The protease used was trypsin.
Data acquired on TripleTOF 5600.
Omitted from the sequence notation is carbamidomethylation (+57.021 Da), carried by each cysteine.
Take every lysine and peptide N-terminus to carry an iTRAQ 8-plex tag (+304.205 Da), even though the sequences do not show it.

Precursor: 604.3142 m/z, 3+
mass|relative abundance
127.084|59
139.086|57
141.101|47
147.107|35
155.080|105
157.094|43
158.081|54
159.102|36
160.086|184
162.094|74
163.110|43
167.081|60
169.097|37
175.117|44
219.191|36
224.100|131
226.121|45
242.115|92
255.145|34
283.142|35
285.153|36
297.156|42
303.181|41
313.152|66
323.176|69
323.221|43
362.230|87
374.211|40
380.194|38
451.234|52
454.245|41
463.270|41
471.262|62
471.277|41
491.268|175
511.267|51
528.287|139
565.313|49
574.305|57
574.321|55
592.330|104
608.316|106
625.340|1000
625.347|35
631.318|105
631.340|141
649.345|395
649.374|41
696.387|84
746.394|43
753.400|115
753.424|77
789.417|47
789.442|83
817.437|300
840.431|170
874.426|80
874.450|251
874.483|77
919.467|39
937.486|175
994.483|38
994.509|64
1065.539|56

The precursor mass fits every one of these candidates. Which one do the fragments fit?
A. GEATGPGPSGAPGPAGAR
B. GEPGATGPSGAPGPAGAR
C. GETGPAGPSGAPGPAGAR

C, which is GETGPAGPSGAPGPAGAR. Matched b and y ion counts: 15 for A, 15 for B and 19 for C.

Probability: 99%
Marked peaks:
* 175.117 = y(1)+
* 303.181 = y(3)+
* 374.211 = y(4)+
* 471.262 = y(5)+
* 528.287 = y(6)+
* 625.340 = y(7)+
* 696.387 = y(8)+
* 753.400 = y(9)+
* 840.431 = y(10)+
* 937.486 = y(11)+
* 994.509 = y(12)+
* 1065.539 = y(13)+
* 362.230 = b(1)+
* 491.268 = b(2)+
* 592.330 = b(3)+
* 649.345 = b(4)+
* 746.394 = b(5)+
* 817.437 = b(6)+
* 874.450 = b(7)+
* 454.245 = y(5)-NH3+
* 511.267 = y(6)-NH3+
* 608.316 = y(7)-NH3+
* 919.467 = y(11)-H2O+
* 574.321 = b(3)-H2O+
* 631.340 = b(4)-H2O+
* 789.442 = a(6)+
* 141.101 = int PA-CO
* 155.080 = int GP
* 169.097 = int PA
* 297.156 = int PAGA
* 313.152 = int AGPS
* 380.194 = int PGPAG